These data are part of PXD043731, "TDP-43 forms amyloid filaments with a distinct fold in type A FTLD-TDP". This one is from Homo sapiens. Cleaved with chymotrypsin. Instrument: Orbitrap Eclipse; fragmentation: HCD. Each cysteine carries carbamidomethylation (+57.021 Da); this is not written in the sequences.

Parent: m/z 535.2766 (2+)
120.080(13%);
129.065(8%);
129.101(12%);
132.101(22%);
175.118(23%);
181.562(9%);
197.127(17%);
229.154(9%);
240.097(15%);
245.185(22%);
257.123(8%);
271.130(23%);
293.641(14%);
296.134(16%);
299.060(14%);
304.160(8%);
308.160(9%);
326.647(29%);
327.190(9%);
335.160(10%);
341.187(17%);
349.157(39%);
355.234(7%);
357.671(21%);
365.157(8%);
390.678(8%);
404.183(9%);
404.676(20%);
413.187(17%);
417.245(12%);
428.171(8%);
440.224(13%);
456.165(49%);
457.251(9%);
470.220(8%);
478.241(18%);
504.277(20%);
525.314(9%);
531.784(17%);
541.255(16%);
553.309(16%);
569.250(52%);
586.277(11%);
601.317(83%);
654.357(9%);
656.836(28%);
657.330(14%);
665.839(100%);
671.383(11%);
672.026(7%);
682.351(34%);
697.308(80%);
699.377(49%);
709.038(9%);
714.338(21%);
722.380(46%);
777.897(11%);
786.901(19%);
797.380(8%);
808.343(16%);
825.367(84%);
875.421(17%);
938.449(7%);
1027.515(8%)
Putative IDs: {"ASHCIQQIL": 0.99}
Molecular formula: C45H76N14O14S
Calculated mass: 1068.5386 Da
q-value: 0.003
Cleavage: one end was not made by the enzyme
Order not fixed by the main ion series: A1-H3
Annotated peaks: b7 825.37; b6 697.31; b5 569.25; b4 456.17; b6^2 349.16; y1 132.10; y2 245.19; b7-NH3^2 404.68; b7^2 413.19; b3 296.13; a5 541.26; b7-NH3 808.34; b7-H2O^2 404.18; a4 428.17; y3-H2O 355.23; b8 938.45